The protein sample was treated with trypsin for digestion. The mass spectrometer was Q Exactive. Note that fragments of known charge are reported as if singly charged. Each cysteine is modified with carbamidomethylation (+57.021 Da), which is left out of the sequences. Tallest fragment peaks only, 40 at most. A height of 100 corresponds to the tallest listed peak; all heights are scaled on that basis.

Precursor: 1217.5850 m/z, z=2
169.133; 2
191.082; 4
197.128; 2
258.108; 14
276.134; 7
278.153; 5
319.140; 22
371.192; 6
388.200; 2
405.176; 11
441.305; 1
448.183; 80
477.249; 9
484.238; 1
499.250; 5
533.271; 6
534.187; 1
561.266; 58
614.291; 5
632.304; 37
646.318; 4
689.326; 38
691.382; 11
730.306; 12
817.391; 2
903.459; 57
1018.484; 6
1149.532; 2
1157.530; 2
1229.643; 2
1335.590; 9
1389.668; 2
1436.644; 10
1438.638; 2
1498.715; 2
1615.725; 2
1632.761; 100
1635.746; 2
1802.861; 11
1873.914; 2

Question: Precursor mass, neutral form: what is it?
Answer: First m/z − 1.00728, then × 2: 2433.155 Da.

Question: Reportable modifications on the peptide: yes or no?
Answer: Yes, report carbamylation on the N-terminus.

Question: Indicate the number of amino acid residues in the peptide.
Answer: 22 amino acid residues.

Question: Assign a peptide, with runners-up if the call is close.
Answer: [+43.0058]-FQEIAGLPVTGEMDPDTIAQMK
Certainty: probable

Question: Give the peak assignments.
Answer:
169.133 → PV-CO internal
191.082 → b1
197.128 → PV internal
258.108 → QE internal
278.153 → y2
319.140 → b2
371.192 → QEI internal
388.200 → y3-H2O
448.183 → b3
477.249 → y4
484.238 → PVTGE internal
533.271 → a4
561.266 → b4
614.291 → b5-H2O
632.304 → b5
689.326 → b6
691.382 → y6
903.459 → y8
1018.484 → y9
1149.532 → y10
1335.590 → y12
1436.644 → y13
1615.725 → y15-NH3
1632.761 → y15
1802.861 → y17
1873.914 → y18

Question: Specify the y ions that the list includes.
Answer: y2, y4, y6, y8, y9, y10, y12, y13, y15, y17 and y18.